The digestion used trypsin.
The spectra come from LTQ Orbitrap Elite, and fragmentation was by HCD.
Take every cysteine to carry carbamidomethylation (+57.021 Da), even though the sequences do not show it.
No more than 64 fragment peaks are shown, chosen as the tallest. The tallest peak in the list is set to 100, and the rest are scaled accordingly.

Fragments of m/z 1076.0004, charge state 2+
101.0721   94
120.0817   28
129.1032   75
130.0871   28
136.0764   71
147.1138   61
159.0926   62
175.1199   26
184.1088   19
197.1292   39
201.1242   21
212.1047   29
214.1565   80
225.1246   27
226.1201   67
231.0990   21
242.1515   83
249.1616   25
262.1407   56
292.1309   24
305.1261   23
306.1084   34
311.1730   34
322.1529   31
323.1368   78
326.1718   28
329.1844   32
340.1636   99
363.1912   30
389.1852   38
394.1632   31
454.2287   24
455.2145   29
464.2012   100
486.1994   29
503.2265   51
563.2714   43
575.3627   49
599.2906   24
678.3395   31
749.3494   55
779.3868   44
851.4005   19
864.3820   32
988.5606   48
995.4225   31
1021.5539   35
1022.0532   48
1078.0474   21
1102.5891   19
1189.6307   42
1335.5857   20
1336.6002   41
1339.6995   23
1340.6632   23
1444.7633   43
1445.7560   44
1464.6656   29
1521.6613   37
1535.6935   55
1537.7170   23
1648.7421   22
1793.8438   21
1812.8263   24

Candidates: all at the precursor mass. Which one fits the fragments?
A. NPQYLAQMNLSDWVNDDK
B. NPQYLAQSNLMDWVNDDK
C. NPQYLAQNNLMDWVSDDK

C. b and y ions matched to peaks: 9 for A, 9 for B and 13 for C.

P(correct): 99%
Peak assignments: imm. Q = 101.0721, y(1)-H2O+ = 129.1032, y(1)-NH3+ = 130.0871, imm. Y = 136.0764, y(1)+ = 147.1138, imm. W = 159.0926, a(2)+ = 184.1088, b(2)+ = 212.1047, int PQ = 226.1201, y(2)+ = 262.1407, int QY = 292.1309, b(3)-H2O+ = 322.1529, b(3)-NH3+ = 323.1368, b(3)+ = 340.1636, int PQY = 389.1852, y(4)+ = 464.2012, b(4)-NH3+ = 486.1994, b(4)+ = 503.2265, y(5)+ = 563.2714, b(5)-NH3+ = 599.2906, y(6)+ = 749.3494, y(7)+ = 864.3820, y(8)+ = 995.4225, y(11)+ = 1336.6002, y(12)+ = 1464.6656, y(13)+ = 1535.6935, y(15)-H2O+ = 1793.8438